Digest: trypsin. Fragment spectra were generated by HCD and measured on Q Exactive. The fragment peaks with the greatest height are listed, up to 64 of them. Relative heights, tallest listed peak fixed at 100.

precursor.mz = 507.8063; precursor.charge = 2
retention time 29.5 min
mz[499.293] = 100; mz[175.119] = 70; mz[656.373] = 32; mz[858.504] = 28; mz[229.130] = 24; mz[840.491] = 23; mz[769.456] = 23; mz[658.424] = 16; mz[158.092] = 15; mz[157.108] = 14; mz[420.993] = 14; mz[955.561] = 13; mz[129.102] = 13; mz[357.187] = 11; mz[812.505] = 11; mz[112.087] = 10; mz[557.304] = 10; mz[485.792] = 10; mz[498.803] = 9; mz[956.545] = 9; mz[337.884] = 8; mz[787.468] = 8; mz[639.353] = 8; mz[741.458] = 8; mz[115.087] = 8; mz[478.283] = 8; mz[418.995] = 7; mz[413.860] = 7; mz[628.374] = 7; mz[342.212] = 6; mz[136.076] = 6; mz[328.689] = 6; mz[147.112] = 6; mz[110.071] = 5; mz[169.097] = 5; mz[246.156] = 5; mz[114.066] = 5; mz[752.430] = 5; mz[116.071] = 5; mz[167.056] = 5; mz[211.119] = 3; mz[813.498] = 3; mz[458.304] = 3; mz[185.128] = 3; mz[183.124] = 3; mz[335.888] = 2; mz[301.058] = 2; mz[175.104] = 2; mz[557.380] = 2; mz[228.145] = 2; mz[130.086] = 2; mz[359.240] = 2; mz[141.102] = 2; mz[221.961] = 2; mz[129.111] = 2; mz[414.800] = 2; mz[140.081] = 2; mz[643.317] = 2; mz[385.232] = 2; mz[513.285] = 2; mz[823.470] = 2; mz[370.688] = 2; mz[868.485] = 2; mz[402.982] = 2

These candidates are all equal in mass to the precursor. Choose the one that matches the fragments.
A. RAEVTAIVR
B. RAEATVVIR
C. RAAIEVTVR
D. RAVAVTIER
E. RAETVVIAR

Option E. For the b and y ions, the match counts are 9 for A, 7 for B, 5 for C, 5 for D and 16 for E.

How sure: very high
Peak identities: 112.087 [R-NH3 immonium], 129.111 [a1], 157.108 [y1-H2O], 158.092 [y1-NH3], 175.119 [y1], 185.128 [IA internal], 211.119 [b2-NH3], 228.145 [b2], 229.130 [y2-NH3], 246.156 [y2], 328.689 [b6²⁺], 342.212 [y3-NH3], 357.187 [b3], 359.240 [y3], 385.232 [b7²⁺], 458.304 [y4], 498.803 [parent-H2O²⁺], 499.293 [parent-NH3²⁺], 557.304 [b5], 557.380 [y5], 628.374 [a6], 656.373 [b6], 658.424 [y6], 741.458 [a7], 752.430 [b7-NH3], 769.456 [b7], 787.468 [y7], 823.470 [b8-NH3], 840.491 [b8], 858.504 [y8]